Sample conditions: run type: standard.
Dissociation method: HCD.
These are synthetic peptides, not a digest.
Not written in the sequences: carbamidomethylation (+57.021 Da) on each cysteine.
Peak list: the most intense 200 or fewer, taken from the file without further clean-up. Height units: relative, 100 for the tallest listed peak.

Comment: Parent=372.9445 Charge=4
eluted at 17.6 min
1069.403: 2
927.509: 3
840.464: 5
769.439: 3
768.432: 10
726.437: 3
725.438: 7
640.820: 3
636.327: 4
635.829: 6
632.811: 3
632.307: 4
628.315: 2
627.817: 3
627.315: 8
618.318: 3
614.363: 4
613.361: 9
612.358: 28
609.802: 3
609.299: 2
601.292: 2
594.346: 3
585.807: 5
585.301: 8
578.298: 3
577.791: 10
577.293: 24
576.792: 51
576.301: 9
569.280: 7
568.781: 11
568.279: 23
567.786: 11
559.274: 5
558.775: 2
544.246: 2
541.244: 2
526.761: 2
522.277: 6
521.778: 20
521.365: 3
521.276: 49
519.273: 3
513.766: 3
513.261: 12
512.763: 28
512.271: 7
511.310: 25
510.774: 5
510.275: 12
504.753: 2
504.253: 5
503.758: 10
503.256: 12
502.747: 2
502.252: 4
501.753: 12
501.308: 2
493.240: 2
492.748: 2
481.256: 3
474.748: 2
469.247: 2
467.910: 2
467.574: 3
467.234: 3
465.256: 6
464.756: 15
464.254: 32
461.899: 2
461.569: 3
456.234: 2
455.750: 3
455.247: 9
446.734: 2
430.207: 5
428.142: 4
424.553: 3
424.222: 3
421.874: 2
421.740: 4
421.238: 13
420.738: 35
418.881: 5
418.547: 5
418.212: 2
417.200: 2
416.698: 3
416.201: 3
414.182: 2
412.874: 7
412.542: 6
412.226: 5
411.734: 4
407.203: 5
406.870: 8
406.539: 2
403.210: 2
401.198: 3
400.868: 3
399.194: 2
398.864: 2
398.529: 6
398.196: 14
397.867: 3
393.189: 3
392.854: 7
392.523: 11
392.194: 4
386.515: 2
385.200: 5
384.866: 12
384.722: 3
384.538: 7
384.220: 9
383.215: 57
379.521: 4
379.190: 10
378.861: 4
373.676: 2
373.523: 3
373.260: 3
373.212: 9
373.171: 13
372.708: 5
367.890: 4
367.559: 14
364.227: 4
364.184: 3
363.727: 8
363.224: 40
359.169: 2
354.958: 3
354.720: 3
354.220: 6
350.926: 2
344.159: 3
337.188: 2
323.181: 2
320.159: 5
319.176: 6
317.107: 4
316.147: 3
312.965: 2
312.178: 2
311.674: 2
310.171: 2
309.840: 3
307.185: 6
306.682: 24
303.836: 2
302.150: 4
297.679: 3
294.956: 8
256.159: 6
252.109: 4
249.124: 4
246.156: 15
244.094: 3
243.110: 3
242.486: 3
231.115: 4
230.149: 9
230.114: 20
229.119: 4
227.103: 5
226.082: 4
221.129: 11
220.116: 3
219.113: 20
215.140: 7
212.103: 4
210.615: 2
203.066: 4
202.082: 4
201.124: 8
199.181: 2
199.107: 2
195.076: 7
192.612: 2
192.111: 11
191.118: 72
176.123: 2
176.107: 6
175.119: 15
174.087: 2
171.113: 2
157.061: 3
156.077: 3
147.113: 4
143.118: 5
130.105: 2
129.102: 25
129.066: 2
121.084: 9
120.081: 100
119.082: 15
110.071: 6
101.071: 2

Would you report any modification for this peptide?
No, none.

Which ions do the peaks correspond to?
120.081: imm F, 191.118: a2, 383.215: y3, 576.792: y10-NH3++, 521.276: y9++, 363.224: y6++, 420.738: y7++, 464.254: y8++, 512.763: y9-NH3++, 612.358: y5, 511.310: y4, 306.682: y5++, 577.293: y10-NH3++ iso1, 219.113: b2, 521.778: y9++ iso1, 230.114: int TQ, 175.119: y1, 464.756: y8++ iso1, 246.156: y2, 421.238: y7++ iso1, 513.261: y9-NH3++ iso1, 221.129: int FT-CO, 192.111: y3++, 577.791: y10-NH3++ iso2, 576.301: y10-H2O++, 613.361: y5 iso1, 455.247: y8-H2O++, 384.220: y3 iso1, 230.149: int TK, 121.084: imm F iso1, 627.315: y11-NH3++, 201.124: int DL-CO, 585.301: y10++, 363.727: y6++ iso1, 725.438: y6, 512.271: y9-H2O++, 215.140: int LT, 635.829: y11++, 110.071: imm H, 522.277: y9++ iso2, 465.256: y8++ iso2, 256.159: y4++, 354.220: y6-H2O++, 307.185: y5++ iso1, 320.159: b3, 840.464: y7, 412.226: y7-NH3++, 585.807: y10++ iso1, 430.207: b4-H2O, 411.734: y7-H2O++, 614.363: y5 iso2, 302.150: b3-H2O, 249.124: int FT, 202.082: int NS, 212.103: int TQ-H2O, 421.740: y7++ iso2, 229.119: int DL, 364.227: y6++ iso2, 231.115: int FT-H2O, 203.066: int SD, 317.107: int NSD, 636.327: y11++ iso1, 242.486: y6+++, 424.222: y11+++, 455.750: y8-H2O++ iso1, 309.840: y8+++, 344.159: int TQN, 220.116: b2 iso1, 578.298: y10-NH3++ iso3, 627.817: y11-NH3++ iso1, 513.766: y9-NH3++ iso2, 726.437: y6 iso1, 297.679: y5-H2O++, 243.110: int QN, 424.553: y11+++ iso1, 594.346: y5-H2O, 927.509: y8, 354.720: y6-H2O++ iso1, 174.087: int NS-CO, 628.315: y11-NH3++ iso2, 544.246: b5-H2O, 417.200: int SDLT, 101.071: imm Q, 176.123: y1 iso1, 192.612: y3++ iso1

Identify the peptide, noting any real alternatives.
AFTQNSDLTKHAR
ID confidence: high, 99%
Not ruled out: none in contention

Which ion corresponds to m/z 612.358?
The ion observed at m/z 612.358 is y5. It represents the last 5 residues (TKHAR), charge 1+.

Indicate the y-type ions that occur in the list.
y1, y2, y3, y4, y5, y6, y7, y8, y9, y10 and y11.

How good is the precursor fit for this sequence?
theoretical_mz=372.9443; error=+0.5 ppm.